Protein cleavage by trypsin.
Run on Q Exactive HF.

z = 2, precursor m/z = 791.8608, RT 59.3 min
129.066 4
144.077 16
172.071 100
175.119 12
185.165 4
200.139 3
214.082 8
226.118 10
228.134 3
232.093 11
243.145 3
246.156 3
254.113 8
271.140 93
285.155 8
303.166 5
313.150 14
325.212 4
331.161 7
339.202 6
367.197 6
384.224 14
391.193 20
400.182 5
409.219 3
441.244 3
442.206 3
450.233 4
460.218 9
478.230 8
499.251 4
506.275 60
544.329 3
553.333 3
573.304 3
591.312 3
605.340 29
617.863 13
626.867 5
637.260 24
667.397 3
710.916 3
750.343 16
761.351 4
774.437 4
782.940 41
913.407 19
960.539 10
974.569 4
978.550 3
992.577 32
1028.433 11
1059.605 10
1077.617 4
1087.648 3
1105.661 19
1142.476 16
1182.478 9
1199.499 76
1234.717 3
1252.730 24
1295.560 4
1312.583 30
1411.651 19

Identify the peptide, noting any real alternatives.
(carb)-QVLGNDYIMDSER (0.90)

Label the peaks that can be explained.
144.077 is a1 | 172.071 is b1 | 175.119 is y1 | 243.145 is a2 | 254.113 is b2-NH3 | 271.140 is b2 | 285.155 is int(LGN) | 367.197 is b3-NH3 | 384.224 is b3 | 391.193 is y3 | 400.182 is int(LGND) | 441.244 is b4 | 637.260 is y5 | 750.343 is y6 | 913.407 is y7 | 1028.433 is y8 | 1142.476 is y9 | 1182.478 is y10-NH3 | 1199.499 is y10 | 1295.560 is y11-NH3 | 1312.583 is y11 | 1411.651 is y12

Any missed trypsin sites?
No.

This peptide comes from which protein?
Phycobilisome 32.1 kDa linker polypeptide, phycocyanin-associated, rod 1 (cpcC1, P73203), residues 42 to 54.